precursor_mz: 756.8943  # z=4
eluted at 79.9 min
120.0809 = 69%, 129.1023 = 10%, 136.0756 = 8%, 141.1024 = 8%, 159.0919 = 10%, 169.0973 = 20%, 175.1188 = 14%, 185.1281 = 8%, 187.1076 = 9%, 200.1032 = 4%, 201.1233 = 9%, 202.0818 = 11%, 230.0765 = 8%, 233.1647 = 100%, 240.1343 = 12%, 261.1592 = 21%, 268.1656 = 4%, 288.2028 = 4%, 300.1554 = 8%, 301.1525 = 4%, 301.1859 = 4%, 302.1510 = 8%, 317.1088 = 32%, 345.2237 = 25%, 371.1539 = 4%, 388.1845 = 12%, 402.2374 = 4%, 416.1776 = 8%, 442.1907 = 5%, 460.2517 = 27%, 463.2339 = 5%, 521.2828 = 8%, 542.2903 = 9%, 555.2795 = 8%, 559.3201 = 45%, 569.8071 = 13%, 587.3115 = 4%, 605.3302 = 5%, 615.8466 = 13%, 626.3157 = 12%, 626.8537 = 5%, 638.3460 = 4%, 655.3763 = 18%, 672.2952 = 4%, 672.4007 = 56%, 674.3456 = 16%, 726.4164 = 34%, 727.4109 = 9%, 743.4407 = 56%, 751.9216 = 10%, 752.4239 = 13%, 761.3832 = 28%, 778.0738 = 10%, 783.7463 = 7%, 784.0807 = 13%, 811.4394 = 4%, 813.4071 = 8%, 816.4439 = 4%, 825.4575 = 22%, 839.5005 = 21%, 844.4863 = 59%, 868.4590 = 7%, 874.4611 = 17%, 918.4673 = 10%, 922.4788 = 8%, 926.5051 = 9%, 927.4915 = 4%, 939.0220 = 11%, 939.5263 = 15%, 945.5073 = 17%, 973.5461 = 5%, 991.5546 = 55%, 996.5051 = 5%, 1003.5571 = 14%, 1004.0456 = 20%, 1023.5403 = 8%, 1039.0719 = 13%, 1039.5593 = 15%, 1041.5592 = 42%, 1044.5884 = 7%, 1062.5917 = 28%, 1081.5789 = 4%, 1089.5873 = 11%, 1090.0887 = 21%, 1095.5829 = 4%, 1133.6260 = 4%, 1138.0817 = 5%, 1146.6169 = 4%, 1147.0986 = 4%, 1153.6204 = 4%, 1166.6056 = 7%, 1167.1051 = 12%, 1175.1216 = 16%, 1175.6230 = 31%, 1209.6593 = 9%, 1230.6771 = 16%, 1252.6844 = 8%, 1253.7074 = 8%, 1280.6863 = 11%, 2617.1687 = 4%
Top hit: FISGGDVGNTAENIFHLVLARPEGAGPGTK
Est. probability: 0.99
Theoretical neutral mass: 3023.5465 Da | Precursor error: +0.5 ppm | Backbone bonds with an ion: 14 of 29 | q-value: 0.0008 | Precursor neutral mass: 3023.548 Da | Residues whose order the peaks leave open: F1-I2, S3-V7, N13-I14, H16-L17, L19-R21, P22-E23, G24-G26, P27-K30
What each peak is:
- 233.16: a2
- 120.08: F immonium
- 317.11: int. SGGD
- 1175.62: y23 2+ 13C
- 825.46: y16 2+
- 1090.09: y21 2+ 13C
- 261.16: b2
- 1004.05: y19 2+ 13C
- 1175.12: y23 2+
- 939.53: y18 2+ 13C
- 1039.56: y20 2+ 13C
- 1003.56: y19 2+
- 1039.07: y20 2+
- 752.42: y15 2+ 13C
- 784.08: y23 3+ 13C
- 1167.11: y23-NH3 2+ 13C
- 202.08: int. SGG
- 1089.59: y21 2+
- 939.02: y18 2+
- 751.92: y15 2+
- 129.10: y1-H2O
- 1023.54: y11-NH3
- 813.41: y9
- 1253.71: y13 13C
- 416.18: int. NTAE
- 1252.68: y13
- 230.08: int. GGD
- 783.75: y23 3+
- 1166.61: y23-NH3 2+
- 626.85: y13 2+
- 1138.08: y22-NH3 2+
- 1146.62: y22 2+
- 1153.62: y12
- 587.31: y7
- 816.44: y16-H2O 2+
- 402.24: y4
Likely co-fragmented peptide: KNLADIAISDPAAFTALVDVAR [z=3] - y1 175.12, y3 345.22, y4 460.25, b5 542.29, y5 559.32, b6 655.38, y6 672.40, b7 726.42, y7 743.44, b8 839.50, y8 844.49, y9 991.55, b10 1041.56, y10 1062.59, y11 1133.63, b12 1209.66, y12 1230.68, b13 1280.69

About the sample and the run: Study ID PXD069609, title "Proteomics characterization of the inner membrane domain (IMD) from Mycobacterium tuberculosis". The sample was sourced from Mycobacterium tuberculosis TBR27. Membrane domains of Mycobacterium tuberculosis were separated by sucrose density gradient into the inner membrane domain (IMD) and the conventional plasma membrane-cell wall fraction (PM-CW). Proteomes were compared in biological triplicates. A separate IP experiment used PyrD-HA to purify IMD vesicles, with wild-type as negative control. The sample: material: inner membrane domain fraction; medium: Middlebrook 7H9 with OADC. The protein sample was treated with trypsin for digestion. The measurements were made on Q Exactive.